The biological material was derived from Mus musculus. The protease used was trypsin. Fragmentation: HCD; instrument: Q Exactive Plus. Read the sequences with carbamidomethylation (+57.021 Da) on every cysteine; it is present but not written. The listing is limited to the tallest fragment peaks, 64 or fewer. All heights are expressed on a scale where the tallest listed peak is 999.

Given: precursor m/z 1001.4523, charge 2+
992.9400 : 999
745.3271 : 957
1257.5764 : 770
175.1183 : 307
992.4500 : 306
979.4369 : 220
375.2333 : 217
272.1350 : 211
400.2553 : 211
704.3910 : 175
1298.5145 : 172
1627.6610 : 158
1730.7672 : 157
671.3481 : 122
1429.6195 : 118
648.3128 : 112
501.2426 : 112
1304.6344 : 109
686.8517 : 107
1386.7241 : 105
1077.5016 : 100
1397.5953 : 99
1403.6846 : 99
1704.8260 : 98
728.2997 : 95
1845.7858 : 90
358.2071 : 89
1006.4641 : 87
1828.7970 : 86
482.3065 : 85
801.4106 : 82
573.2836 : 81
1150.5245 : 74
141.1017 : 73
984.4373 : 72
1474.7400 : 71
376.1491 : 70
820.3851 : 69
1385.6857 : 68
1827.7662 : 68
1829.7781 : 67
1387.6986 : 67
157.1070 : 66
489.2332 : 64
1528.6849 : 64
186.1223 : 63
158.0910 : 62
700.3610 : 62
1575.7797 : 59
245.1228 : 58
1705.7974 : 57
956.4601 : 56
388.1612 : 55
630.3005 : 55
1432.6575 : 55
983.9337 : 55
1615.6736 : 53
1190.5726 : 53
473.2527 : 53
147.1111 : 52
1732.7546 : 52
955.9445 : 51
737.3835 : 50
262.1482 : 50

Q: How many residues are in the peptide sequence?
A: It has 17 residues.

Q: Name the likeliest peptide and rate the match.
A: RDAMVGN[+0.9840]YTCEVTELSR
Confidence: 99%

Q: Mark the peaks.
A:
  175.1183 y1
  262.1482 y2
  375.2333 y3
  704.3910 y6
  1257.5764 y10
  1429.6195 y12
  1528.6849 y13
  1730.7672 y15
  1845.7858 y16
  272.1350 b2
  573.2836 b5
  630.3005 b6
  745.3271 b7
  1298.5145 b11
  1397.5953 b12
  1627.6610 b14
  1827.7662 b16
  157.1070 y1-H2O
  158.0910 y1-NH3
  245.1228 y2-NH3
  358.2071 y3-NH3
  1077.5016 y9-NH3
  728.2997 b7-NH3
  992.4500 p-H2O++
  992.9400 p-NH3++

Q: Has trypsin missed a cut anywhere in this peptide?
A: The number of missed sites is 1: after R1.

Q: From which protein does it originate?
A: Leukocyte surface antigen CD47 (Cd47, Q61735), residues 103 to 119.

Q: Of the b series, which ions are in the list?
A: b2, b5, b6, b7, b11, b12, b14 and b16.

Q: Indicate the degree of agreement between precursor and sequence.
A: Using the theoretical m/z of 1001.4539, one obtains an error of -1.6 ppm.